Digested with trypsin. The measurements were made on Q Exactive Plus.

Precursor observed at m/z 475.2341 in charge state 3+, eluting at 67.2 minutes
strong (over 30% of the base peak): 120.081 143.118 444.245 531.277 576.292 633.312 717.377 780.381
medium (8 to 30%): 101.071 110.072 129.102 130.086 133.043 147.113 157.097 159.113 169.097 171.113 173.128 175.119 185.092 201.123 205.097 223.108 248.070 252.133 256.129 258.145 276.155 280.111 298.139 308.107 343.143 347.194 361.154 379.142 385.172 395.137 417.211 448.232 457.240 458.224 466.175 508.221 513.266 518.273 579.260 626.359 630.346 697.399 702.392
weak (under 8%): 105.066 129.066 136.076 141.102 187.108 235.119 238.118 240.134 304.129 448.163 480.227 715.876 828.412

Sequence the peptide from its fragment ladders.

Given a precursor m/z of 475.2341 and a charge of 3+, the neutral mass equals 1422.680 Da.

y ions, from the C-terminus, starting at water plus a proton (19.018):
y1 147.113: +128.095 = K
y2 276.155: +129.042 = E
y3 347.194: +71.039 = A
y4 444.245: +97.051 = P
y5 531.277: +87.032 = S
y6 630.346: +99.069 = V
y7 717.377: +87.031 = S
The last y ion falls 706.31 short of MH+, which corresponds to an open gap

Starting from a proton (1.007), the b series reads from the N-terminus:
b2 201.123: +200.116 = possibly L/I + S, or T + V
b3 361.154: +160.031 = C(+57.02)
b4 508.221: +147.067 = F
b5 579.260: +71.039 = A

The complement of y 717.377 lies 128.06 from b 579.260: Q

Reading, N- to C-terminus: [gap 200.116]C(cam)FAQSVSPAEK (unresolved stretches are given as masses).

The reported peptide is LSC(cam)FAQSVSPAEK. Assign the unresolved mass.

200.116 = LS (calculated 200.116)
Total: 1422.681 Da calculated, 1422.680 Da from the precursor.

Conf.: 99%
Peak labels: 101.07 [immonium Q] | 120.08 [immonium F] | 129.10 [y(1)-H2O] | 130.09 [y(1)-NH3] | 133.04 [immonium C(cam)] | 147.11 [y(1)] | 173.13 [a(2)] | 201.12 [b(2)] | 238.12 [SPA-H2O internal] | 256.13 [SPA internal] | 258.15 [y(2)-H2O] | 276.16 [y(2)] | 298.14 [PAE internal] | 343.14 [b(3)-H2O] | 347.19 [y(3)] | 361.15 [b(3)] | 379.14 [C(cam)FA internal] | 385.17 [SPAE internal] | 395.14 [SC(cam)F internal] | 444.25 [y(4)] | 466.18 [SC(cam)FA internal] | 480.23 [a(4)] | 508.22 [b(4)] | 513.27 [y(5)-H2O] | 531.28 [y(5)] | 579.26 [b(5)] | 630.35 [y(6)] | 717.38 [y(7)] | 828.41 [y(8)-NH3]